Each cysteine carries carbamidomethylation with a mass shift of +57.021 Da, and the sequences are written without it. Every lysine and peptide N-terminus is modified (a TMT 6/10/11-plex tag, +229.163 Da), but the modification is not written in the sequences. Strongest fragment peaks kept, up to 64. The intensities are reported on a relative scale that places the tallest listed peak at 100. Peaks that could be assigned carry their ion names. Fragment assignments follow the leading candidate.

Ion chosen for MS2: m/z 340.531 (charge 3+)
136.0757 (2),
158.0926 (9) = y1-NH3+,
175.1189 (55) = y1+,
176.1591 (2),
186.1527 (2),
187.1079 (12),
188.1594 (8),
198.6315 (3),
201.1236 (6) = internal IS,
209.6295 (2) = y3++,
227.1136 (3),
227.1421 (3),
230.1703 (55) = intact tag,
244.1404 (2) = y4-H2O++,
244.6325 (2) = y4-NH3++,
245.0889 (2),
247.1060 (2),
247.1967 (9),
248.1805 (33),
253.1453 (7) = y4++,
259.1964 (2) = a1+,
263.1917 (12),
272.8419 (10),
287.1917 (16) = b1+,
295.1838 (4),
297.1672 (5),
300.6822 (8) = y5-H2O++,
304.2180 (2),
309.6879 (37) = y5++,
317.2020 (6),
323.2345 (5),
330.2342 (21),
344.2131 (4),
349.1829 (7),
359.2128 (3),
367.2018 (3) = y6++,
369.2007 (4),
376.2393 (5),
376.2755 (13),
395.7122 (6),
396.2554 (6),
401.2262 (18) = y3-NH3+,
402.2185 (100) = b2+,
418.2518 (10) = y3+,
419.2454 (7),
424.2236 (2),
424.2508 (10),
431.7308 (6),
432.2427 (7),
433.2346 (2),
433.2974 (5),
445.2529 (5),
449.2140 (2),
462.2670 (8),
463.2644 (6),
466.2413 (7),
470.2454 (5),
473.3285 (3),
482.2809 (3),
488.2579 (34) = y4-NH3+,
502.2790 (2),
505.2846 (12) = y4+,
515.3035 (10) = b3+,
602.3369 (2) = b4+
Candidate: GDISSRR [highly likely]
Calculated monoisotopic mass: 1018.5722 Da
Backbone bonds with an ion: 5 of 6
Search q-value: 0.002
Residues the ladder does not order: S5-R6

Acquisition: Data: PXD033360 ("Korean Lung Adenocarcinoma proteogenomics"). Source species: Homo sapiens. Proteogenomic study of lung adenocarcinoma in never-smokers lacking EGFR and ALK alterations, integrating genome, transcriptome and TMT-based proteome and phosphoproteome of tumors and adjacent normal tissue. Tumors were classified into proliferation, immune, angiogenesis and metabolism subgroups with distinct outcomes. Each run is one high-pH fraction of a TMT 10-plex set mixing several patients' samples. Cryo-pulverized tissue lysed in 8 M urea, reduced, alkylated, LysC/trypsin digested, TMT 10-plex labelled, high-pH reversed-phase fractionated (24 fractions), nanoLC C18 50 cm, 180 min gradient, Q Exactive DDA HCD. Recorded for this sample: material: lung tissue; clinical group: never-smoker lung adenocarcinoma without EGFR or ALK alteration; extract: tryptic peptides, high-pH reversed-phase fraction, global proteome; fraction: 1. The peptides result from digestion with trypsin. Run on Q Exactive, fragmented with HCD.